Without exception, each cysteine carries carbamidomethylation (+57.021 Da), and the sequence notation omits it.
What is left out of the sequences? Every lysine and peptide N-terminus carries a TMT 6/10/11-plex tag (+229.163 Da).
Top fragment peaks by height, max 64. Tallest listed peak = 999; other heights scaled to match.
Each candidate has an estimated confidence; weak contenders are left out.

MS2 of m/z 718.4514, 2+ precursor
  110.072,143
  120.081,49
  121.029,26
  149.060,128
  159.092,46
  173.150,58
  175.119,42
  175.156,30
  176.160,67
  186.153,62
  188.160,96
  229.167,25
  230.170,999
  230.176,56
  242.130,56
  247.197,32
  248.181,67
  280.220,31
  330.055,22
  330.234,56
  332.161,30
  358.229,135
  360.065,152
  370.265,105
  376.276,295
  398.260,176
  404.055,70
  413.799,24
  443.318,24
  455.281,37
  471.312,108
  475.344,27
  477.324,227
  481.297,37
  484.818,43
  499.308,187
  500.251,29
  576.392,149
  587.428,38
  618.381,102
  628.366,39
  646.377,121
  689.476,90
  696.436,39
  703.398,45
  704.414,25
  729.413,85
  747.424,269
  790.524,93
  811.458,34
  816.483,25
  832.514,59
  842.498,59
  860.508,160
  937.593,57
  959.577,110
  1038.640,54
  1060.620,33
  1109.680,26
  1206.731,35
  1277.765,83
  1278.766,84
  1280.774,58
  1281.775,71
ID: PATFTIVTK
Probability correct: 99%
PTMs: only the fixed ones
Chemical formula: C62[13C]8H116N12[15N]2O17
Theoretical neutral mass: 1434.8852 Da
Error: +2.1 ppm
Cleavages seen: 8 of 8
From protein: Filamin-C (FLNC, Q14315)
Organism: Homo sapiens
Measured neutral mass: 1434.888 Da
Annotation: 120.08 imm. F | 230.17 whole tag | 370.27 a2 | 376.28 y1 | 398.26 b2 | 471.31 a3 | 477.32 y2 | 481.30 b3-H2O | 499.31 b3 | 576.39 y3 | 618.38 a4 | 628.37 b4-H2O | 646.38 b4 | 689.48 y4 | 729.41 b5-H2O | 747.42 b5 | 790.52 y5 | 832.51 a6 | 842.50 b6-H2O | 860.51 b6 | 937.59 y6 | 959.58 b7 | 1038.64 y7 | 1060.62 b8 | 1109.68 y8

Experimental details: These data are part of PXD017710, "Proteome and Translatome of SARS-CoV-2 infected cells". The sample is from Homo sapiens. Experimental condition: run type: fraction series; material: cells; fraction: 8. The protease here was trypsin. Fragmentation by HCD; spectra measured on Q Exactive HF.